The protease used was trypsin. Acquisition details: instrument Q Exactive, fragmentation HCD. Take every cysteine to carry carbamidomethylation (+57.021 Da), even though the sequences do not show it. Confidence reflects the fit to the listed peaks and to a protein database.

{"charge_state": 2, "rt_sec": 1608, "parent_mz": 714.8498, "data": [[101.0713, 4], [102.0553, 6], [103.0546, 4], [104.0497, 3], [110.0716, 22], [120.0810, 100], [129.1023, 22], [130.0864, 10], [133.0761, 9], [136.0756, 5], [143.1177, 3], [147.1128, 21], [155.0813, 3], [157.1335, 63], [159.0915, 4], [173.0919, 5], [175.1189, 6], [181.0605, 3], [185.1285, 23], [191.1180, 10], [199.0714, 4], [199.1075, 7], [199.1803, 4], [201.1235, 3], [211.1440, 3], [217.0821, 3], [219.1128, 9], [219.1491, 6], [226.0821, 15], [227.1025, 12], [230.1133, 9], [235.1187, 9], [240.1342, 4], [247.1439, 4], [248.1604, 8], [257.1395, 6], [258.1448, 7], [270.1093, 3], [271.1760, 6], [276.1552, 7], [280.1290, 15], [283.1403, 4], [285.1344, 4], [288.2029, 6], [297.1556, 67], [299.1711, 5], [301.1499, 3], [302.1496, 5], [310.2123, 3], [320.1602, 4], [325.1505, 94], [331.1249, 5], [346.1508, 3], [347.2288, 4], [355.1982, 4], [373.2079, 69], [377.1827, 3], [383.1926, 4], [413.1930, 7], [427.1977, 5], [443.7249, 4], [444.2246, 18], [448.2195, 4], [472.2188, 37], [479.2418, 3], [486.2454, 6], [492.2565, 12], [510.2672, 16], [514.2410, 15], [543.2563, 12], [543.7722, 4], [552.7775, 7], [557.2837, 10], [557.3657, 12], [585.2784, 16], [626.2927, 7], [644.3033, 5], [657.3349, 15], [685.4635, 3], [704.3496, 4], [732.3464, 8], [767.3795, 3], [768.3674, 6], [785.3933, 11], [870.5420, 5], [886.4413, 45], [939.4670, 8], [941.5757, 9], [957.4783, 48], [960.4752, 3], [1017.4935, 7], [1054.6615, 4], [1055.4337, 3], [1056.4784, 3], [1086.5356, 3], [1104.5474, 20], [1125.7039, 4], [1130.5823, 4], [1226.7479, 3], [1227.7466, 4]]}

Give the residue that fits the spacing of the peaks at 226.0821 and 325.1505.
For a gap of 99.0684, the match is valine (V), with residue mass 99.0684.

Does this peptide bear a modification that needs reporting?
Yes. What should be reported: cyclisation to pyroglutamate on the N-terminus.

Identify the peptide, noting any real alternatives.
[-17.0265]-QNVFATQFHPEK
Estimated confidence: confident

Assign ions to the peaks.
[(101.0713, "Imm-Q"), (102.0553, "Imm-E"), (110.0716, "Imm-H"), (120.0810, "Imm-F"), (129.1023, "y1-H2O"), (130.0864, "y1-NH3"), (147.1128, "y1"), (155.0813, "internal AT-H2O"), (173.0919, "internal AT"), (191.1180, "internal FA-CO"), (199.1075, "internal PE-CO"), (219.1128, "internal FA"), (219.1491, "internal VF-CO"), (226.0821, "b2"), (227.1025, "internal PE"), (230.1133, "internal TQ"), (235.1187, "internal HP"), (247.1439, "internal VF"), (257.1395, "internal FH-CO"), (258.1448, "y2-H2O"), (276.1552, "y2"), (283.1403, "internal ATQ-H2O"), (285.1344, "internal FH"), (297.1556, "a3"), (301.1499, "internal ATQ"), (302.1496, "internal FAT-H2O"), (320.1602, "internal FAT"), (325.1505, "b3"), (355.1982, "y3-H2O"), (373.2079, "y3"), (377.1827, "internal TQF"), (413.1930, "internal QFH"), (443.7249, "y7^2+"), (444.2246, "a4"), (448.2195, "internal FATQ"), (472.2188, "b4"), (479.2418, "y8^2+"), (492.2565, "y4-H2O"), (510.2672, "y4"), (514.2410, "internal TQFH"), (543.2563, "b5"), (543.7722, "y9-H2O^2+"), (552.7775, "y9^2+"), (626.2927, "b6-H2O"), (644.3033, "b6"), (657.3349, "y5"), (767.3795, "y6-H2O"), (768.3674, "y6-NH3"), (785.3933, "y6"), (886.4413, "y7"), (939.4670, "y8-H2O"), (957.4783, "y8"), (1086.5356, "y9-H2O"), (1104.5474, "y9")]

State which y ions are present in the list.
y1, y2, y3, y4, y5, y6, y7, y8 and y9.

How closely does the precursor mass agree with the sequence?
Calculated m/z 714.8490 implies an error of +1.2 ppm.